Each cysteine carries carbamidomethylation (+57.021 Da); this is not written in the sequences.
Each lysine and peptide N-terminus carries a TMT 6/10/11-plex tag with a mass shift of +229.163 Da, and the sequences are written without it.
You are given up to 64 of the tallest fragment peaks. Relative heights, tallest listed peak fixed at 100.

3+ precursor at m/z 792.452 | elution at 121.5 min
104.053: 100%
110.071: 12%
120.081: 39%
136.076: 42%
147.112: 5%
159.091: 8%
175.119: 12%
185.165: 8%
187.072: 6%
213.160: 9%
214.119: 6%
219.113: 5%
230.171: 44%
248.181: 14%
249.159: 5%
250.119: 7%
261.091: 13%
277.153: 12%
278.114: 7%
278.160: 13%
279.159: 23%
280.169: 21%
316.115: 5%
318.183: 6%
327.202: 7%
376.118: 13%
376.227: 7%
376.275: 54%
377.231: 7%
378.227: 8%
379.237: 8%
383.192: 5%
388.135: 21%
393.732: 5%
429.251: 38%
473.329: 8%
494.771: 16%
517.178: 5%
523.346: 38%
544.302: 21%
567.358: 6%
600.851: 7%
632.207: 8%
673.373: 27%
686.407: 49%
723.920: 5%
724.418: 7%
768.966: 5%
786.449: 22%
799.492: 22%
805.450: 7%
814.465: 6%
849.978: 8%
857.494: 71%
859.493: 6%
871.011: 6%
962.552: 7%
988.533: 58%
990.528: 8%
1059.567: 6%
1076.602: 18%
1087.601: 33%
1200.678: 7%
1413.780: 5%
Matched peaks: y1+ +K at 376.275, y2+ +F at 523.346, y3+ +Y at 686.407, y4+ +I at 799.492, y5+ +Y at 962.552, y6+ +N at 1076.602, b4+ at 673.373, b5+ +I at 786.449, b6+ +A at 857.494, b7+ +M at 988.533, b8+ +V at 1087.601, b9+ +L at 1200.678, b11+ +VN at 1413.780, y6-NH3+ at 1059.567, int VL-CO at 185.165, int VL at 213.160, int VN at 214.119, int YI-CO at 249.159, int NY-CO at 250.119, int YI at 277.153, int NY at 278.114, int LVN at 327.202, immonium M at 104.053, immonium F at 120.081, immonium Y at 136.076, intact tag at 230.171
Assignment: LNTDIAMVLVNYIYFK - near certain
Molecular formula: C107[13C]8H181N21[15N]2O28S
Bonds covered: 12 of 15
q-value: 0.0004
Protein: Serpin family A member 4 (SERPINA4, A0A8C0QCK2)
Organism: Canis lupus

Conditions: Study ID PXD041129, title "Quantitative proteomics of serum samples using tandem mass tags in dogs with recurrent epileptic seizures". The sample was taken from Canis lupus. Protease for the digest: trypsin. Mass spectrometer: Q Exactive.